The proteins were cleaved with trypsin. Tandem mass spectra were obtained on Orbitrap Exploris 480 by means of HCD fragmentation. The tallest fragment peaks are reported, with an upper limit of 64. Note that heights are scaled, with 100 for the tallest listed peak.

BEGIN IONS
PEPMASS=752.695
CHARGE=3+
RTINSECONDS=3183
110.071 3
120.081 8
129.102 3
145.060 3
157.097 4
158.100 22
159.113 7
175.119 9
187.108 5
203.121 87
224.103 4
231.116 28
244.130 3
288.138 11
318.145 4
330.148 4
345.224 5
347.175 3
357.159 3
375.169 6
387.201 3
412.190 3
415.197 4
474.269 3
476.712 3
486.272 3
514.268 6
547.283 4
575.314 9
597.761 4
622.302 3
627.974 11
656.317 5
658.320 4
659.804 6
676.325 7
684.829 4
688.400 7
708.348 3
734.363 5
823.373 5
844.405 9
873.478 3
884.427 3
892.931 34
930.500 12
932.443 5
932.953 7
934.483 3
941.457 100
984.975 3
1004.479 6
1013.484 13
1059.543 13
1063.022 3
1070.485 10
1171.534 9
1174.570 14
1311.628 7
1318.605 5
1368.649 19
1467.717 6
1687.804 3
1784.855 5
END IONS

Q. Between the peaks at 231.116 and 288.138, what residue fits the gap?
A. The peaks are 57.022 apart, matching glycine (G) with residue mass 57.021.

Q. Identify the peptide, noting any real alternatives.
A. MVGSPPGYVGHDEGGQLTEAVR (near certain, 99%)

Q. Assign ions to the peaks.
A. 110.071 immonium H, 129.102 internal-VG-CO, 145.060 internal-GS, 157.097 internal-VG, 175.119 y1, 203.121 a2, 231.116 b2, 244.130 internal-VGS, 288.138 b3, 318.145 internal-PGY, 345.224 y3, 347.175 a4, 357.159 b4-H2O, 375.169 b4, 415.197 internal-PPGY, 474.269 y4, 514.268 internal-PPGYV, 575.314 y5, 656.317 y12^2, 684.829 y13^2, 688.400 y6, 734.363 y14^2, 844.405 y16^2, 873.478 y8, 884.427 y17-NH3^2, 892.931 y17^2, 930.500 y9, 932.953 y18-NH3^2, 941.457 y18^2, 984.975 y19^2, 1004.479 y20-H2O^2, 1013.484 y20^2, 1059.543 y10, 1063.022 y21^2, 1174.570 y11, 1311.628 y12, 1368.649 y13, 1467.717 y14, 1687.804 y16, 1784.855 y17